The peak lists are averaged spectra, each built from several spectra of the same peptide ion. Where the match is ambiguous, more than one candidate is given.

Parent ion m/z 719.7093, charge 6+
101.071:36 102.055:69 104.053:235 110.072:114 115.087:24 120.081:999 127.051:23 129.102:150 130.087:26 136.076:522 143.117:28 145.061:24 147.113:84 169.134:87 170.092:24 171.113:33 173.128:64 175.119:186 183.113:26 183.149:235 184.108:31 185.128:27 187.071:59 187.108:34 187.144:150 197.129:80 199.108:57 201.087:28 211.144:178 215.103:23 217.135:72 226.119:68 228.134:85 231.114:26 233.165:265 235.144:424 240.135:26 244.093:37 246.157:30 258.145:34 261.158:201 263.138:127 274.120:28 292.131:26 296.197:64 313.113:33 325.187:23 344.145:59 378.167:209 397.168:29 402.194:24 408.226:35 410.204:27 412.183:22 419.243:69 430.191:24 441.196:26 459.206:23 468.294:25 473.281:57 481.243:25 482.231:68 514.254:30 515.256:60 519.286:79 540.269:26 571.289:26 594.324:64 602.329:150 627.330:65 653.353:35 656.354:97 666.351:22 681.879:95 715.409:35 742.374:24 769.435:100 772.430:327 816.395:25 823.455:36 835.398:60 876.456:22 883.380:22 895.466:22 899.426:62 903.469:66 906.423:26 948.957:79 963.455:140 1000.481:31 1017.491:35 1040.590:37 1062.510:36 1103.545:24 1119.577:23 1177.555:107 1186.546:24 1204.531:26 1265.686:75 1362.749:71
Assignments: 147.113 = y1 +K, 468.294 = y4 +HAI, 656.354 = y6 +GM, 769.435 = y7 +L, 1040.590 = y10 +SAI, 1265.686 = y12 +PQ, 1362.749 = y13 +P, 681.879 = y13^2+, 1000.481 = b10, 129.102 = y1-H2O, 130.087 = y1-NH3, 197.129 = b2-H2O, 296.197 = b3-H2O, 540.269 = b5-H2O, 653.353 = b6-H2O, 187.144 = a2, 240.135 = internal GSL-H2O, 258.145 = internal GSL, 274.120 = internal FGS-H2O, 292.131 = internal FGS, 325.187 = internal INP, 344.145 = internal VED, 397.168 = internal GMHA, 410.204 = internal PPQS, 459.206 = internal EDLT, 481.243 = internal PPQSA, 594.324 = internal PPQSAI, 101.071 = imm. Q, 102.055 = imm. E, 104.053 = imm. M, 110.072 = imm. H, 120.081 = imm. F
Best match: LTVEDLTGGNFTITN[Deamidated]GGVFGSLMSTPIINPPQSAILGMHAIK
Reliability: 50%
Alternatives: LTVEDLTGGNFTITNGGVFGSLMSTPIIN[Deamidated]PPQSAILGMHAIK, 5%
The doubt is over which residue is modified.

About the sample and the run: Organism of origin: Escherichia coli. Fragmentation was done with HCD.